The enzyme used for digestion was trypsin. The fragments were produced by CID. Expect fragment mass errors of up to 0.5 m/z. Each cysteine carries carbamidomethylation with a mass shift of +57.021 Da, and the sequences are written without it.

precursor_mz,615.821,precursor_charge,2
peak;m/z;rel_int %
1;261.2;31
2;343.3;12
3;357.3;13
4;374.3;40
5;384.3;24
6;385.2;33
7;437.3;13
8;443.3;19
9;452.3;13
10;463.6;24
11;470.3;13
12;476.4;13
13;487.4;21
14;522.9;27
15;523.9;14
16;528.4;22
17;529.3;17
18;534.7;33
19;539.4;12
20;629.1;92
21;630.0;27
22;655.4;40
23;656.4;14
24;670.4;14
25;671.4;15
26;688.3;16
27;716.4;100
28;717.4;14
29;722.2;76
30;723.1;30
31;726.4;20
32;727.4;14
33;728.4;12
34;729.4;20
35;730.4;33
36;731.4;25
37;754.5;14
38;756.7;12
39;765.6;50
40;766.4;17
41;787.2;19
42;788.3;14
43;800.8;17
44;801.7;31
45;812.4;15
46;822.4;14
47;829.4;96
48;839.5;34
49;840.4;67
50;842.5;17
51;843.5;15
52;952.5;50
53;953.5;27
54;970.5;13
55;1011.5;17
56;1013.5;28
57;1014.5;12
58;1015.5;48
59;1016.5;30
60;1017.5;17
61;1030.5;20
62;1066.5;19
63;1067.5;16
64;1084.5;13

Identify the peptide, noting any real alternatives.
QSGELDNILNK
Posterior probability: 99%

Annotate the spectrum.
716.4 y6; 829.4 y7; 952.5 b9-H2O; 1015.5 y9; 374.3 y3; 839.5 b8-H2O; 261.2 y2; 1016.5 y9 M+1; 384.3 b4-H2O; 487.4 y4; 726.4 b7-H2O; 1066.5 b10-H2O; 812.4 y7-NH3; 717.4 y6 M+1; 470.3 y4-NH3; 357.3 y3-NH3; 970.5 b9; 1084.5 b10